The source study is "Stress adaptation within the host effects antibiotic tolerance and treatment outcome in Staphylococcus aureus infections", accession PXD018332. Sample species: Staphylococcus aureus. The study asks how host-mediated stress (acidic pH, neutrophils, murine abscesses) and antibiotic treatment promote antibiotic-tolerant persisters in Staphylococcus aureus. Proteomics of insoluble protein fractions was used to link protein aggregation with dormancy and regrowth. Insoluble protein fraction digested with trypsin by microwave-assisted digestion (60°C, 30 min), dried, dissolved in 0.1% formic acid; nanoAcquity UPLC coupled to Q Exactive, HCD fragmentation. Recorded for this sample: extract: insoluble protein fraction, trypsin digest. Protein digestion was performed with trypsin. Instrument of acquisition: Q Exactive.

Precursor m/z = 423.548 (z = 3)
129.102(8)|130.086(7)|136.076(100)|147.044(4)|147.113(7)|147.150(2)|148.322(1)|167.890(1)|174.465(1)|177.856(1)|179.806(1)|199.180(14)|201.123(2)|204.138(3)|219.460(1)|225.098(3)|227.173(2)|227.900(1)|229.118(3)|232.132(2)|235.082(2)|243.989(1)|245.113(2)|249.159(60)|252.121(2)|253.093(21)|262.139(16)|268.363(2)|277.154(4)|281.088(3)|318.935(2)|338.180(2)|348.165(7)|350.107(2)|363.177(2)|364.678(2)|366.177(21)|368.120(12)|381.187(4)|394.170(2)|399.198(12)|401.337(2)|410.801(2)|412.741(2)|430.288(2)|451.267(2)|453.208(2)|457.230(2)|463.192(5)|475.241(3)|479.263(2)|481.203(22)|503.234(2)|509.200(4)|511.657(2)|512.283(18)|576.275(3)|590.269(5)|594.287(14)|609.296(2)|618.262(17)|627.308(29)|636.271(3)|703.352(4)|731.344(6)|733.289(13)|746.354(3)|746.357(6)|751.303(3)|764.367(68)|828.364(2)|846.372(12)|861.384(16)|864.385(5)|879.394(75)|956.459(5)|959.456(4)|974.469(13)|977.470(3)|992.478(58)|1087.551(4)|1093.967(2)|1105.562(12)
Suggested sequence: YIIDHDLHDK [99%]
Modified residues: none | Elemental formula: C57H85N15O18 | Calculated mass: 1267.6197 Da | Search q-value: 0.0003 | Protein: Putative formate dehydrogenase SAV2309 (SAV2309, Q931G2) | Residues: 484-493 | Protein's organism: Staphylococcus aureus | Stretches of unproven order: none
Fragment annotation: [(136.076, "Imm-Y"), (879.394, "y7"), (764.367, "y6"), (249.159, "a2"), (992.478, "y8"), (627.308, "y5"), (481.203, "internal-IDHD"), (253.093, "internal-DH"), (366.177, "internal-IDH"), (512.283, "y4"), (262.139, "y2"), (861.384, "y7-H2O"), (199.180, "internal-II-CO"), (974.469, "y8-H2O"), (1105.562, "y9"), (399.198, "y3"), (368.120, "internal-DHD"), (129.102, "y1-H2O"), (147.113, "y1"), (130.086, "y1-NH3"), (746.357, "y6-H2O"), (1087.551, "y9-H2O"), (277.154, "b2"), (381.187, "y3-H2O"), (229.118, "internal-ID"), (225.098, "internal-DH-CO"), (503.234, "internal-HDLH"), (609.296, "y5-H2O"), (201.123, "internal-ID-CO"), (479.263, "internal-IIDH"), (245.113, "y2-NH3"), (227.173, "internal-II")]